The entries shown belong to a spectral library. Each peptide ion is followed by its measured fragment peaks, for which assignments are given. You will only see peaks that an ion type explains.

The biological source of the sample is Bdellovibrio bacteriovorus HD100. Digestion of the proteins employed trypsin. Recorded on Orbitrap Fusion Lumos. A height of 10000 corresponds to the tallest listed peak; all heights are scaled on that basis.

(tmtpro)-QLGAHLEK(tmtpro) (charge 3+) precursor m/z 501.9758
[
	811.476 ... 1339 "b5"
	693.447 ... 3262 "y3"
	674.416 ... 10000 "b4"
	646.421 ... 2252 "a4"
	603.378 ... 4373 "b3"
	580.363 ... 5674 "y2"
	562.354 ... 732 "y2-H2O"
	546.355 ... 923 "b2"
	451.319 ... 4146 "y1"
	433.274 ... 3701 "b1"
	415.755 ... 1147 "y4(2+)"
	406.241 ... 3425 "b5(2+)"
	305.215 ... 1432 "whole tag"
	251.150 ... 714 "int HL"
	223.155 ... 660 "int HL-CO"
	110.071 ... 7241 "immonium H"
]
Probability: 99%

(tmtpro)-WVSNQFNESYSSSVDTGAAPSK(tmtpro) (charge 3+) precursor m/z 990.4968
[
	1646.780 ... 358 "b11"
	1396.682 ... 678 "b9"
	1379.663 ... 506 "b9-NH3"
	1309.645 ... 1587 "b8"
	1180.612 ... 789 "b7"
	1066.563 ... 1833 "b6"
	1050.574 ... 850 "y8"
	935.553 ... 381 "y7"
	919.495 ... 2106 "b5"
	834.501 ... 909 "y6"
	791.439 ... 906 "b4"
	777.478 ... 478 "y5"
	706.442 ... 2152 "y4"
	677.394 ... 750 "b3"
	635.404 ... 10000 "y3"
	590.362 ... 2042 "b2"
	538.352 ... 769 "y2"
	491.290 ... 1049 "b1"
	451.320 ... 3200 "y1"
	318.207 ... 819 "y3(2+)"
	305.215 ... 689 "whole tag"
	244.093 ... 626 "int NE"
]
Probability: 99%

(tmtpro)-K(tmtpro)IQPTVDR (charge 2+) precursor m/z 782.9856
[
	1390.861 ... 5908 "b7"
	978.658 ... 2986 "b3"
	828.458 ... 2431 "y7"
	774.474 ... 7749 "prec-NH3(2+)"
	737.517 ... 4175 "b1"
	715.372 ... 3055 "y6"
	695.930 ... 5669 "b7(2+)"
	588.882 ... 2467 "b5(2+)"
	587.313 ... 6746 "y5"
	175.119 ... 10000 "y1"
]
Probability: 98%

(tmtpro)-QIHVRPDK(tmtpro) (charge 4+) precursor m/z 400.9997
[
	663.398 ... 1372 "y3"
	584.855 ... 2939 "y7(2+)"
	575.835 ... 806 "b7(2+)"
	546.357 ... 3406 "b2"
	528.317 ... 6670 "y6(2+)"
	519.806 ... 529 "y6-NH3(2+)"
	518.363 ... 876 "a2"
	461.282 ... 1936 "b5-NH3(2+)"
	459.788 ... 6655 "y5(2+)"
	451.319 ... 2076 "y1"
	433.273 ... 10000 "b1"
	405.279 ... 1869 "a1"
	384.227 ... 504 "b7(3+)"
	352.547 ... 2422 "y6(3+)"
	342.212 ... 1384 "b3(2+)"
	305.214 ... 2961 "whole tag"
	256.177 ... 359 "int VR"
	251.150 ... 245 "int IH"
	110.071 ... 3655 "immonium H"
]
Probability: 98%

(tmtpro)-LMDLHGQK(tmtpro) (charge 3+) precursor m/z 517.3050
[
	1132.611 ... 475 "y7"
	914.502 ... 792 "b5"
	777.448 ... 9636 "b4"
	773.455 ... 1571 "y4"
	759.438 ... 349 "b4-H2O"
	749.451 ... 1360 "a4"
	636.399 ... 8435 "y3"
	566.809 ... 612 "y7(2+)"
	550.297 ... 808 "b7(2+)"
	457.757 ... 2580 "b5(2+)"
	451.319 ... 4594 "y1"
	418.298 ... 4838 "b1"
	390.303 ... 1812 "a1"
	387.232 ... 2630 "y4(2+)"
	305.213 ... 2524 "whole tag"
	110.071 ... 10000 "immonium H"
]
Probability: 95%